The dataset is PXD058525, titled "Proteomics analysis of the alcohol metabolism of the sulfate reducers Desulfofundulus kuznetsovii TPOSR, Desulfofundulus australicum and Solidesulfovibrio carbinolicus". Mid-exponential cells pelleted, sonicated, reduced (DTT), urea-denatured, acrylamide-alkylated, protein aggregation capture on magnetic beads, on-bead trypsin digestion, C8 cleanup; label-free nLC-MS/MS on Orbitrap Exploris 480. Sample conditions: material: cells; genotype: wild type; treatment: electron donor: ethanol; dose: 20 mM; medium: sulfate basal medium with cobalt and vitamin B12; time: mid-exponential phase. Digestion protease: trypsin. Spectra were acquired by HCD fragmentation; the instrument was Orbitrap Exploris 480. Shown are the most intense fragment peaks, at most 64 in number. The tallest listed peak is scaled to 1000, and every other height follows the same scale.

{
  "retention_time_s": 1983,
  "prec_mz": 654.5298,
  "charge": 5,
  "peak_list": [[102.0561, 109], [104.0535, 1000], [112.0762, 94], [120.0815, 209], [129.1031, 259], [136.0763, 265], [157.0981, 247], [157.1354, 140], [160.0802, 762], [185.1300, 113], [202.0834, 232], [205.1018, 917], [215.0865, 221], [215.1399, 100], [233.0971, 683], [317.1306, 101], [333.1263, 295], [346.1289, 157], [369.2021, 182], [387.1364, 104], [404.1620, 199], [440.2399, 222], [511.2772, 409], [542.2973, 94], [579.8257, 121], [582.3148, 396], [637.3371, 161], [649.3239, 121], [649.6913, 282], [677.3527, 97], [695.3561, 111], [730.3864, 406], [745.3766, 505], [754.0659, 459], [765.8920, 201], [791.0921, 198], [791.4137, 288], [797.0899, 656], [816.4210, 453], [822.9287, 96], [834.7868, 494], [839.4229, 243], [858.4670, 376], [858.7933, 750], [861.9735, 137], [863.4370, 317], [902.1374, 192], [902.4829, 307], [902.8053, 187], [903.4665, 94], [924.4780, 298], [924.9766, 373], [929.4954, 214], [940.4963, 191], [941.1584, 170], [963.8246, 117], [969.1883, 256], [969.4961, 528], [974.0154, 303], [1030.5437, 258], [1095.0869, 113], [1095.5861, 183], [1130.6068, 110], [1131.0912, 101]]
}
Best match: MTMSNMAIEAGGKVGLFAADDKTLAYAAAHGR (almost certain, 99%)
Mods: none
Molecular formula: C140H226N40O44S3
Precursor error: +8.8 ppm
Bond coverage: 21 of 31
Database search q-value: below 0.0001
Precursor neutral mass: 3267.613 Da
Order not fixed by the main ion series: M1-T2, M3-N5, G11-K13, G15-L16, A18-D20, H30-R32
Labelled peaks:
ion	m/z
E immonium	102.06
M immonium	104.05
F immonium	120.08
internal VG-CO	129.10
Y immonium	136.08
internal VG	157.10
internal AI-CO	157.14
internal AI	185.13
internal SN	202.08
a2	205.10
b2-H2O	215.09
internal TL	215.14
b2	233.10
internal NMA	317.13
internal MSN	333.13
b3-H2O	346.13
y3	369.20
internal SNMA	404.16
y4	440.24
y5	511.28
y11^2+	579.83
y6	582.31
y12^2+	637.34
y19^3+	649.69
y22^3+	730.39
y7	745.38
y23^3+	754.07
y15^2+	765.89
y24^3+	797.09
y8	816.42
y25^3+	834.79
y16^2+	839.42
y26^3+	858.47
y27^3+	902.14
y18^2+	924.48
y18^2+ isotope	924.98
y9	929.50
y19^2+	974.02
y10	1030.54
y22^2+	1095.09
y22^2+ isotope	1095.59
y23^2+	1130.61